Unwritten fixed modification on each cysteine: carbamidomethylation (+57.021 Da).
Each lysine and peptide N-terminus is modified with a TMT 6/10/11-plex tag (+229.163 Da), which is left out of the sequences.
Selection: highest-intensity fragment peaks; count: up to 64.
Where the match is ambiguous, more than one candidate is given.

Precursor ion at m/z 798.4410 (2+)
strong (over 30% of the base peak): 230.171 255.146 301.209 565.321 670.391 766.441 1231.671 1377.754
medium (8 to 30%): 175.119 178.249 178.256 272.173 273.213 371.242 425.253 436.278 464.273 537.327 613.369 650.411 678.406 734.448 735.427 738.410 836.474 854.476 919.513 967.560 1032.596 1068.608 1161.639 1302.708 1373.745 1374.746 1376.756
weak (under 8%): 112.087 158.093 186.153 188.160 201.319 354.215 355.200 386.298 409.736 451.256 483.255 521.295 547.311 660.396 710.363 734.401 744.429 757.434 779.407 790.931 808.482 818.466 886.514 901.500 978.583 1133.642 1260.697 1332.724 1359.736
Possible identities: {"AYTIGTM(+15.99)IEVPR": "99%"}
Monoisotopic mass: 1594.8592 Da; Precursor error: +5.2 ppm; Matched intensity: 65%; Cleavages seen: 10 of 11; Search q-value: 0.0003; Protein: Pyruvate, phosphate dikinase (Dhaf_4251, B8FUI7); Organism: Desulfitobacterium hafniense; Measured neutral mass: 1594.867 Da; Specificity: one end was not made by the enzyme
Matched peaks:
- 766.441: precursor-64^2
- 230.171: whole tag
- 301.209: b1
- 565.321: b3
- 1231.671: y11-64
- 255.146: y2-17
- 464.273: b2
- 272.173: y2
- 273.213: a1
- 371.242: y3
- 1161.639: b9-64
- 650.411: a4
- 836.474: b6
- 854.476: y8-64
- 919.513: b7-64
- 1068.608: y10-64
- 175.119: y1
- 678.406: b4
- 967.560: y9-64
- 735.427: b5
- 436.278: a2
- 537.327: a3
- 1032.596: b8-64
- 613.369: y5
- 808.482: a6
- 818.466: b6-18
- 483.255: y4-17
- 547.311: b3-18
- 158.093: y1-17
- 112.087: R-17 immonium
- 660.396: b4-18
- 354.215: y3-17

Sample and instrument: The sample was prepared from Desulfitobacterium hafniense DCB-2. Conditions of this sample: strain: DCB-2; material: cells; extract: OFF-Gel peptide fraction; fraction: 06. Proteolysis: trypsin. Fragmentation by HCD; spectra measured on Orbitrap Fusion Lumos.